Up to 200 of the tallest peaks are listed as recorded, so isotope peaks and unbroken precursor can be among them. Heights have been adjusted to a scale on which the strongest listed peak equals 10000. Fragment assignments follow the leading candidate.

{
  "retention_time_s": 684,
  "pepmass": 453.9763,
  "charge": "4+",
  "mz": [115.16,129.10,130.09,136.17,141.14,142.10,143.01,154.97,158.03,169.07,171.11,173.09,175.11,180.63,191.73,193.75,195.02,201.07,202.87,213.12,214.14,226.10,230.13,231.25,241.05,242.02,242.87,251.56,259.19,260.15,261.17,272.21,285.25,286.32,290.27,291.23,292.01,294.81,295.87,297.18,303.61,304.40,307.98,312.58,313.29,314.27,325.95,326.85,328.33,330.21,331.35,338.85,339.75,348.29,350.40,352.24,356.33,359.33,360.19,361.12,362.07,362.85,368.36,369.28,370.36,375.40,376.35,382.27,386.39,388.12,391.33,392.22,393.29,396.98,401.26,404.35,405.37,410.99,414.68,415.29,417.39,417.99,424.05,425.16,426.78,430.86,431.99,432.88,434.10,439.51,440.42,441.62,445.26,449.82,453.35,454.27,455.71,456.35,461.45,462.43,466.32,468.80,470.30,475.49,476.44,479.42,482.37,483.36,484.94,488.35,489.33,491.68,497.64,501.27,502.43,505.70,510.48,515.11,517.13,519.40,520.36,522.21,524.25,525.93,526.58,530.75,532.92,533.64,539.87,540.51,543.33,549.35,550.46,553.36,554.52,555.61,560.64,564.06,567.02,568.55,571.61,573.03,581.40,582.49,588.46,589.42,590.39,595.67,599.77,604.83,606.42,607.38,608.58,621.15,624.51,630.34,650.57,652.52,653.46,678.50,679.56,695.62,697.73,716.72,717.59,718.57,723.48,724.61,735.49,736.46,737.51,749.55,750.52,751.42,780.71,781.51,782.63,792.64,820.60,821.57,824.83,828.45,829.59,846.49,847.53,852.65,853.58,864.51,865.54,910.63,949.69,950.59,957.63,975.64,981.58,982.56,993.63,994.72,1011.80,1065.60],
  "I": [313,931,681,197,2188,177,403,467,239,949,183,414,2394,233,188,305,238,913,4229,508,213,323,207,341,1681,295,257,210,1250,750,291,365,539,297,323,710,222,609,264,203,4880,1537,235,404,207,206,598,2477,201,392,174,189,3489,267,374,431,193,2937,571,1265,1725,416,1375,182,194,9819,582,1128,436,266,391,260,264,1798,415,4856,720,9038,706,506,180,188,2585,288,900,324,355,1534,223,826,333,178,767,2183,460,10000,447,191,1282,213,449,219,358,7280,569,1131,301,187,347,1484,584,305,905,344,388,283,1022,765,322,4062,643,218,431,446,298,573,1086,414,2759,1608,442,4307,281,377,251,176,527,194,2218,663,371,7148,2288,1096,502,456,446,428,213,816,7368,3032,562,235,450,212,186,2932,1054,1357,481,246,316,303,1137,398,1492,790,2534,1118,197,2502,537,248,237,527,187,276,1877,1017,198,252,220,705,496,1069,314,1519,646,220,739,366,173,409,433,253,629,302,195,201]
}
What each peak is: 175.11 is y1 +R; 404.35 is y3 +TK; 202.87 is y3^2; 519.40 is y4 +D; 606.42 is y5 +S; 735.49 is y6 +E; 368.36 is y6^2; 864.51 is y7 +E; 432.88 is y7^2; 993.63 is y8 +E; 532.92 is y9^2 +A; 549.35 is y16^3; 573.03 is y17^3 +A; 169.07 is b2 +PA; 382.27 is b4 +GR; 479.42 is b5 +P; 678.50 is b8 +GAA; 339.75 is b8^2; 749.55 is b9 +A; 375.40 is b9^2; 820.60 is b10 +A; 410.99 is b10^2; 475.49 is b11^2 +E; 539.87 is b12^2 +E; 461.45 is b5-18; 141.14 is a2; 449.82 is prec-18^4; 405.37 is y3 iso1; 520.36 is y4 iso1; 679.56 is b8 iso1; 736.46 is y6 iso1; 750.52 is b9 iso1; 821.57 is b10 iso1; 865.54 is y7 iso1; 994.72 is y8 iso1
Peptide: PAGRPGAAAAEEESDTKR
Estimated confidence: very strong, 99%
Error: -0.1 ppm
Cleavages seen: 13 of 17
Source protein: Translation initiation factor IF-2 (infB, A0A2N9AQR3)
Protein positions: 316-333
Neutral mass: 1811.876 Da
Order not shown by the fragments: G3-R4, G6-A8, T16-K17

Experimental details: The sample was taken from Methylorubrum extorquens PA1. Experimental condition: strain: PA1; material: bacterial cells. The proteins underwent trypsin digestion. The instrument in this experiment was Orbitrap Fusion; ions were fragmented by HCD. Fragments were measured at unit resolution, so match them within 0.5 m/z.